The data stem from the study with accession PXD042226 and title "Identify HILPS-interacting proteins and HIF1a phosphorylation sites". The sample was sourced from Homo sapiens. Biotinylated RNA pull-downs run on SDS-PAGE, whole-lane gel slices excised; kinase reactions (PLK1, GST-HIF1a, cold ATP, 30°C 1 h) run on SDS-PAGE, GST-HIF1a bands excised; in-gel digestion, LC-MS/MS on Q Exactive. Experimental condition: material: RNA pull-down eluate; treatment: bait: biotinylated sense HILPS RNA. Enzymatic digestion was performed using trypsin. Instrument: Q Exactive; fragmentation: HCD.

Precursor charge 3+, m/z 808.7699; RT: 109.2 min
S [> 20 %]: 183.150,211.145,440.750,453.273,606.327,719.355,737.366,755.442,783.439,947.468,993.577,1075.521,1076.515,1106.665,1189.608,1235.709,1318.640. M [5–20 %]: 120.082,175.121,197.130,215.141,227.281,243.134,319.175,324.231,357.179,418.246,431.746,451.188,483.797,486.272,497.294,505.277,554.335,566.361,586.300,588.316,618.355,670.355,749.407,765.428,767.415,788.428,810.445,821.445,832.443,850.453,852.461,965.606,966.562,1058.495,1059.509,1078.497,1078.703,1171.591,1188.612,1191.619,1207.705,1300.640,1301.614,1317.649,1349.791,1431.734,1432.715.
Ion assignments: y1 +R (175.121), y3 +SG (319.175), y4 +V (418.246), y5 +S (505.277), y6 +T (606.327), y7 +M (737.366), y8 +I (850.453), y10 +Q(-nh3)D (1076.515), y11 +L (1189.608), y12 +E (1318.640), y13 +L (1431.734), y15++ +PL (821.445), b2 +TL (215.141), b4 +RD (486.272), b6 +PS (670.355), b7 +L (783.439), b8++ +P (440.750), b9 +L (993.577), b9++ (497.294), b10 +L (1106.665), b11 +E (1235.709), b11++ (618.355), y6-H2O (588.316), y7-H2O (719.355), y8-H2O (832.443), y9-H2O (947.468), y10-H2O (1058.495), y11-H2O (1171.591), y11-H2O++ (586.300), y12-H2O (1300.640), y12-NH3 (1301.614), b2-H2O (197.130), b7-H2O (765.428), b8-H2O++ (431.746), a7 (755.442), int. LP-CO (183.150), int. LP (211.145), int. LE (243.134), int. LPL (324.231), int. PLLE (453.273), int. PLLEL (566.361)
Candidates, best first:
1. TLRDPSLPLLELQ(-nh3)DIMTSVSGR [leaning]
Measured neutral mass: 2423.288 Da